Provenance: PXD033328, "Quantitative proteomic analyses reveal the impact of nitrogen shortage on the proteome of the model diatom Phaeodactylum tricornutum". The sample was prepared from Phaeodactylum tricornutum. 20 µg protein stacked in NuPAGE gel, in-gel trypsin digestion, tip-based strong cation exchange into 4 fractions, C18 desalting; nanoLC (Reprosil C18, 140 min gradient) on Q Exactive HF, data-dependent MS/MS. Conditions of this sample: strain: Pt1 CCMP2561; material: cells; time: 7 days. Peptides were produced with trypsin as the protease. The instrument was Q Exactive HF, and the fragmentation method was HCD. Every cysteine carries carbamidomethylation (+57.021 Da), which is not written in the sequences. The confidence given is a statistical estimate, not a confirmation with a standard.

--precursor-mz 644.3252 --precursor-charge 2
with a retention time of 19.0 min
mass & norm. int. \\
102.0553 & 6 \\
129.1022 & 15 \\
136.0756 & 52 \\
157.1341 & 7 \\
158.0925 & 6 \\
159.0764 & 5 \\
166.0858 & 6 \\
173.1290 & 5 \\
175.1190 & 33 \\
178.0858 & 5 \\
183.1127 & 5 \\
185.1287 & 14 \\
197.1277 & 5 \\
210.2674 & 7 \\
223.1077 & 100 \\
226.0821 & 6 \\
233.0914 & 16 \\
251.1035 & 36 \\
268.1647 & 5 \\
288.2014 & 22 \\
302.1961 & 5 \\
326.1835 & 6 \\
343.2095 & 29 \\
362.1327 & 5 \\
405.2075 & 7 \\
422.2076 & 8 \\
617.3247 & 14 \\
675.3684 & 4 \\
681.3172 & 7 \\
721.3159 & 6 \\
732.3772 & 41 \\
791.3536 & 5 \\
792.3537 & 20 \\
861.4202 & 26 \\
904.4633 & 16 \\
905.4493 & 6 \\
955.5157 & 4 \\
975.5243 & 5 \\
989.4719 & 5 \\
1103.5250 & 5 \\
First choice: LANQEGGFQPAR
P(correct): 0.99
Elemental formula: C55H86N18O18
Calculated mass: 1286.6367 Da
Precursor mass error: -0.7 ppm
Explained intensity: 32%
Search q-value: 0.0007
Neutral mass: 1286.636 Da
Residues whose order the peaks leave open: L1-A2, G6-Q9, P10-A11
Fragment matches: 102.06 immonium E | 157.13 a2 | 158.09 y1-NH3 | 175.12 y1 | 185.13 b2 | 326.18 y3-NH3 | 343.21 y3 | 422.21 y8-H2O^2+ | 732.38 y7 | 861.42 y8 | 989.47 y9 | 1103.53 y10